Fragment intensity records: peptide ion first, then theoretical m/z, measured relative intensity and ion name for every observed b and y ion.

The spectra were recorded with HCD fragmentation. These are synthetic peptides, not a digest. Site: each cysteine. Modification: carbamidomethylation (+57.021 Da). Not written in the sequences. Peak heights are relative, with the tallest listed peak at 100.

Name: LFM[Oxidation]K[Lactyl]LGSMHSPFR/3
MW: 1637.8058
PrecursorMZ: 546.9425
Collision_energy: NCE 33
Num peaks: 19
175.119 38 y1
261.160 24 b2
322.169 15 y5^2
387.689 4 y6^2
408.195 5 b3
419.240 51 y3
431.205 4 y7^2
459.716 33 y8^2
506.272 71 y4
516.258 32 y9^2
616.316 38 y10^2
643.331 36 y5
689.834 29 y11^2
763.368 18 y12^2
774.372 15 y6
861.404 12 y7
918.425 100 y8
1031.509 61 y9
1231.625 18 y10

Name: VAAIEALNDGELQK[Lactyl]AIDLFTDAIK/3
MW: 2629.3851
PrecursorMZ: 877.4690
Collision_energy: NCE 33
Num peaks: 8
147.113 100 y1
171.113 73 b2
242.150 83 b3
260.197 29 y2
331.234 16 y3
922.488 22 y8
1035.572 50 y9
1106.609 28 y10

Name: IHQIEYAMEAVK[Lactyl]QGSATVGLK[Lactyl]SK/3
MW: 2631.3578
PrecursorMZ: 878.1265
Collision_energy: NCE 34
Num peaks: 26
147.113 17 y1
234.145 17 y2
251.150 100 b2
379.209 26 b3
428.222 7 b7^2
434.261 33 y3
492.293 10 b4
547.345 7 y4
558.263 8 b9^2
604.366 50 y5
621.336 19 b5
674.378 6 y12^2
703.435 20 y6
784.399 29 b6
804.483 23 y7
807.403 5 b13^2
855.436 51 b7
875.520 15 y8
962.552 16 y9
986.476 23 b8
1019.573 52 y10
1115.519 30 b9
1147.632 24 y11
1186.556 54 b10
1285.625 37 b11
1347.748 20 y12

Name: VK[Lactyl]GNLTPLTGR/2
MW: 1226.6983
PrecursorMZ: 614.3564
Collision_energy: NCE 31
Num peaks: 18
175.119 28 y1
232.140 12 y2
300.192 40 b2
333.188 8 y3
357.213 9 b3
446.272 1 y4
471.256 5 b4
527.301 3 b10^2
543.325 53 y5
564.822 13 y10^2
584.340 2 b5
644.373 24 y6
685.388 1 b6
757.457 9 y7
782.441 1 b7
871.500 12 y8
928.521 100 y9
1128.637 2 y10

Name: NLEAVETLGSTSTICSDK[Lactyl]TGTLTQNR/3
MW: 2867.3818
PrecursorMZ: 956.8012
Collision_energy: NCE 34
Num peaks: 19
175.119 32 y1
228.134 54 b2
289.162 21 y2
357.177 33 b3
417.220 27 y3
428.214 39 b4
518.268 67 y4
527.282 22 b5
631.352 33 y5
732.400 19 y6
757.373 10 b7
789.421 100 y7
870.457 4 b8
890.469 85 y8
927.478 13 b9
1090.585 37 y9
1205.612 26 y10
1292.644 39 y11
1321.135 39 y24^2

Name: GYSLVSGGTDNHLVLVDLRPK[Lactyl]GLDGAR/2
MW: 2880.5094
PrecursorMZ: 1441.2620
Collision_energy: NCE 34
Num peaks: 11
175.119 15 y1
303.178 100 y3
308.124 8 b3
885.479 13 y8
916.031 4 y16^2
973.053 18 y17^2
1154.664 34 y10
1188.528 4 b12
1301.612 5 b13
1400.680 6 b14
1727.860 13 b17

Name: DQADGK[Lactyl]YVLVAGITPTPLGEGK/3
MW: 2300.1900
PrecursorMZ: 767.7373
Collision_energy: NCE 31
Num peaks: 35
147.113 38 y1
167.092 11 y3^2
204.134 7 y2
244.093 32 b2
315.130 13 b3
333.177 3 y3
344.151 30 b6^2
390.198 24 y4
399.721 5 y8^2
425.682 4 b7^2
430.157 19 b4
450.245 10 y9^2
475.217 56 b8^2
487.178 4 b5
503.282 7 y5
506.787 2 y10^2
531.759 24 b9^2
581.293 27 b10^2
600.335 61 y6
616.812 5 b11^2
687.294 34 b6
701.383 10 y7
798.436 100 y8
850.358 20 b7
851.438 5 b16^2
899.483 23 y9
949.426 20 b8
956.507 1 b18^2
1012.567 10 y10
1049.539 18 b20^2
1062.510 19 b9
1069.589 17 y11
1140.626 24 y12
1232.616 2 b11
1289.637 2 b12

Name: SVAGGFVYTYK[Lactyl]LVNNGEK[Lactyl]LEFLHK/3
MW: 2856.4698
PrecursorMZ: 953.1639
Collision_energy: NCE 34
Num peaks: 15
147.113 22 y1
187.108 100 b2
258.145 20 b3
284.172 19 y2
337.187 11 y5^2
397.256 10 y3
544.324 26 y4
673.367 19 y5
786.451 19 y6
986.567 27 y7
1172.631 28 y9
1286.674 27 y10
1400.717 70 y11
1499.785 49 y12
1612.869 41 y13

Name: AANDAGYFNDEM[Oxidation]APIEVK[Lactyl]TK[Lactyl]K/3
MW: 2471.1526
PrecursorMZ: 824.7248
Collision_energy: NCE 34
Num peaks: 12
143.081 19 b2
147.113 70 y1
257.124 15 b3
347.229 23 y2
372.151 22 b4
443.188 21 b5
448.277 17 y3
543.824 27 y8^2
648.393 49 y4
747.461 30 y5
876.504 40 y6
1086.641 100 y8

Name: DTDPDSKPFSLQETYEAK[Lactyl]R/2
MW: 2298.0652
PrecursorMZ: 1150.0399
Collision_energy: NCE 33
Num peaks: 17
175.119 6 y1
332.109 3 b3
446.272 3 y3
575.315 3 y4
631.221 9 b6
770.886 7 y12^2
834.933 6 y13^2
839.426 8 y6
878.449 13 y14^2
968.468 7 y7
984.489 28 y16^2
1096.527 11 y8
1209.611 8 y9
1296.643 17 y10
1443.711 6 y11
1540.764 100 y12
1755.891 2 y14

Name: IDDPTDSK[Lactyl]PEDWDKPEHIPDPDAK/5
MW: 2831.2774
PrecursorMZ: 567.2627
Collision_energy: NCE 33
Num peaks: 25
147.113 16 y1
218.150 61 y2
229.118 26 b2
321.658 18 y6^2
333.177 4 y3
344.145 9 b3
430.230 100 y4
446.730 2 y8^2
511.251 3 y9^2
545.257 6 y5
559.777 6 y10^2
597.944 2 y15^3
623.825 4 y11^2
630.295 3 y16^3
642.309 86 y6
681.338 4 y12^2
736.315 4 b12^2
755.393 7 y7
831.892 2 y14^2
872.385 3 b22^3
892.452 2 y8
1118.548 4 y10
1144.521 4 b19^2
1361.670 2 y12
1471.622 3 b12